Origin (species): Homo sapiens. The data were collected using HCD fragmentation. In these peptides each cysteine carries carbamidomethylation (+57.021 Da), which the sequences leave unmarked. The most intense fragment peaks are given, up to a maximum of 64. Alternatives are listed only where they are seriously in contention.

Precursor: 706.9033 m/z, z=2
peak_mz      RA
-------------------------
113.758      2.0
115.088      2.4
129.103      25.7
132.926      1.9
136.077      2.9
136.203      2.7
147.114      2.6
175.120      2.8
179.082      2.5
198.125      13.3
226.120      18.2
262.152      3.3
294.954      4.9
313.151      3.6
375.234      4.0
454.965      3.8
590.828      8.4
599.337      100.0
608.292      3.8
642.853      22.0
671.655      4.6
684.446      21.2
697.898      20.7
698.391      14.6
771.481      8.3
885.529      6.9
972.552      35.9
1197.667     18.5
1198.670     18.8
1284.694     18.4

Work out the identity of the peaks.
{"y1": 175.120, "b2-H2O": 198.125, "int PQ": 226.120, "y2": 262.152, "b6-NH3^2+": 313.151, "y3": 375.234, "y11-NH3^2+": 590.828, "y11^2+": 599.337, "y12^2+": 642.853, "y6": 684.446, "p-H2O^2+": 697.898, "p-NH3^2+": 698.391, "y7": 771.481, "y8": 885.529, "y9": 972.552, "y11": 1197.667, "y11 isotope": 1198.670, "y12": 1284.694}

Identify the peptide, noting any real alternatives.
KSPQSNSPVLLSR [very strong]

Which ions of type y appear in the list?
y1, y2, y3, y6, y7, y8, y9, y11 and y12.

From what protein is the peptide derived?
Abasic site processing protein HMCES (HMCES, Q96FZ2), residues 44 to 56.

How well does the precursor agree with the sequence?
Compared with the calculated m/z (706.8964), the error amounts to +9.7 ppm.